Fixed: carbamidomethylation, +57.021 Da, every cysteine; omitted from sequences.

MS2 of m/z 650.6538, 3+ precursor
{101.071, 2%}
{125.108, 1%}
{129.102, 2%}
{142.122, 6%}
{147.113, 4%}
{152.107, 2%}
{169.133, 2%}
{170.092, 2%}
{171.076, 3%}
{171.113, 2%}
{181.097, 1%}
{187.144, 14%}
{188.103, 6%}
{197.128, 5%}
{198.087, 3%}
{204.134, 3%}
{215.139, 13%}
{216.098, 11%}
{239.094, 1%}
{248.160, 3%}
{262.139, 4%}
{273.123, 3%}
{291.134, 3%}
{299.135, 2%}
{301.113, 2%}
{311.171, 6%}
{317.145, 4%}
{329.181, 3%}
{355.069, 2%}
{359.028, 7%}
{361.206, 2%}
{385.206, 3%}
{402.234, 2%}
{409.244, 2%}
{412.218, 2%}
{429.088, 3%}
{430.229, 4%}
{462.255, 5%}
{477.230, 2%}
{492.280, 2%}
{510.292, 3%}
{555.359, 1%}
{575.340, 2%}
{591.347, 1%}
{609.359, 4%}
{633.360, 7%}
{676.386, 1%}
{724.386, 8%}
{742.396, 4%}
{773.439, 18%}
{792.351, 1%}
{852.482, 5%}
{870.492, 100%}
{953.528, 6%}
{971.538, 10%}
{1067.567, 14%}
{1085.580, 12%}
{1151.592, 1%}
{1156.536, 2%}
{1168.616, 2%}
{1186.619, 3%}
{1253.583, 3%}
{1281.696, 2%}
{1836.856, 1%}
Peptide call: IGQGLNNPHNLWESADGK
Conf.: 90%
Modified residues: none; Calculated monoisotopic mass: 1948.9391 Da; Precursor mass error: +0.2 ppm; Matched intensity: 6%; Bond coverage: 8 of 17; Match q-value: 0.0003; From protein: YNCE-like beta-propeller domain-containing protein (NCAV_0415, A0A2K5APS5); Protein positions: 355-372; Measured neutral mass: 1948.940 Da; Order not fixed by the main ion series: Q3-N7, H9-L11, W12-E13, S14-D16
Peak assignments:
| m/z | ion |
|---|---|
| 147.113 | y1+ |
| 204.134 | y2+ |
| 477.230 | y5+ |
| 792.351 | y7+ |
| 1156.536 | y10+ |
| 1253.583 | y11+ |
| 1836.856 | y17+ |
| 171.113 | b2+ |
| 129.102 | y1-H2O+ |
| 101.071 | immonium Q |

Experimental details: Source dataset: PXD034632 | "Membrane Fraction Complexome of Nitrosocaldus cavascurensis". Sample organism: Candidatus Nitrosocaldus cavascurensis. The study investigates the subunit composition of the archaeal ammonia monooxygenase (AMO) complex using blue-native PAGE complexome profiling of membrane protein complexes. This dataset covers the thermophilic ammonia-oxidizing archaeon Nitrosocaldus cavascurensis, grown as a bioreactor batch culture; selected gel bands from one membrane preparation were analysed by mass spectrometry. Recorded for this sample: material: cell membrane fraction; medium: freshwater medium with 1 mM ammonium chloride and 1 mM pyruvate; setting: bioreactor batch culture at 68 °C, pH 7.0; extract: n-dodecyl-beta-D-maltoside solubilized membrane proteins, blue-native PAGE gel bands. Proteins were proteolysed with trypsin. Instrument: Q Exactive HF. The software merged each recognised isotope cluster into one peak at charge 1.